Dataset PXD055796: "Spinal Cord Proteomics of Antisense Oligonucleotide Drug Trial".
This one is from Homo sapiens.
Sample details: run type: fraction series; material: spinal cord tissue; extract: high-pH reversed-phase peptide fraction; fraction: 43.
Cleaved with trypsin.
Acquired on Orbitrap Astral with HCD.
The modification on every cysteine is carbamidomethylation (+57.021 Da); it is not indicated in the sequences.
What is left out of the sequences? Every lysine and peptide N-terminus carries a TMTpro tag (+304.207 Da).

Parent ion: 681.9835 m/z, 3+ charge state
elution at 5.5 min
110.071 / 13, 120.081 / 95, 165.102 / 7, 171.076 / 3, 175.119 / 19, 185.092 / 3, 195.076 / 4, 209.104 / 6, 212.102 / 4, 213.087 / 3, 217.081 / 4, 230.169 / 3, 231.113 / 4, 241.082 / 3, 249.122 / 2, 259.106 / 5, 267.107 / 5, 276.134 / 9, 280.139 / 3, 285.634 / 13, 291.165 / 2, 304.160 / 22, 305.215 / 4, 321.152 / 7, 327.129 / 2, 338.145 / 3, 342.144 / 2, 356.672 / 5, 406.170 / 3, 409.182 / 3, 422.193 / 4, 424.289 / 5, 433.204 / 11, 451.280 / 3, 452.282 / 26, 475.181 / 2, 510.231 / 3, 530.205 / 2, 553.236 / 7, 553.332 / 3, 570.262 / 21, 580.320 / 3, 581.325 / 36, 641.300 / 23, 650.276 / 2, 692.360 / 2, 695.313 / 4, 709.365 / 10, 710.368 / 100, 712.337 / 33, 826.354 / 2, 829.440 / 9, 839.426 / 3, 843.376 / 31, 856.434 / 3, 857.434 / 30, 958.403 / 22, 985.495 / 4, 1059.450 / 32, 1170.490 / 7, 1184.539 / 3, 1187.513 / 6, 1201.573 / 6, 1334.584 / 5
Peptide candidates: {"FEEFQTDMAAHEER": "99%"}
Molecular formula: C82[13C]7H131N21[15N]2O30S | Precursor mass error: -2.0 ppm | Backbone bonds with an ion: 13 of 13 | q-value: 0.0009 | From protein: Spectrin alpha chain, non-erythrocytic 1 (SPTAN1, Q13813) | Protein's organism: Homo sapiens | Neutral mass: 2042.929 Da | Stretches of unproven order: none
Labelled peaks: {"110.071": "imm(H)", "120.081": "imm(F)", "175.119": "y1", "209.104": "int. AH", "217.081": "int. TD", "267.107": "int. HE", "276.134": "int. FQ", "280.139": "int. AAH", "285.634": "y4^2+", "304.160": "y2", "305.215": "cleaved tag", "321.152": "y5^2+", "338.145": "int. AHE", "356.672": "y6^2+", "409.182": "int. AAHE", "422.193": "y7^2+", "424.289": "a1", "433.204": "y3", "452.282": "b1", "553.236": "y4-NH3", "553.332": "a2", "570.262": "y4", "581.325": "b2", "641.300": "y5", "692.360": "b3-H2O", "695.313": "y6-NH3", "710.368": "b3", "712.337": "y6", "826.354": "y7-NH3", "829.440": "a4", "839.426": "b4-H2O", "843.376": "y7", "857.434": "b4", "958.403": "y8", "985.495": "b5", "1059.450": "y9", "1170.490": "y10-NH3", "1184.539": "b7-NH3", "1187.513": "y10", "1201.573": "b7", "1334.584": "y11"}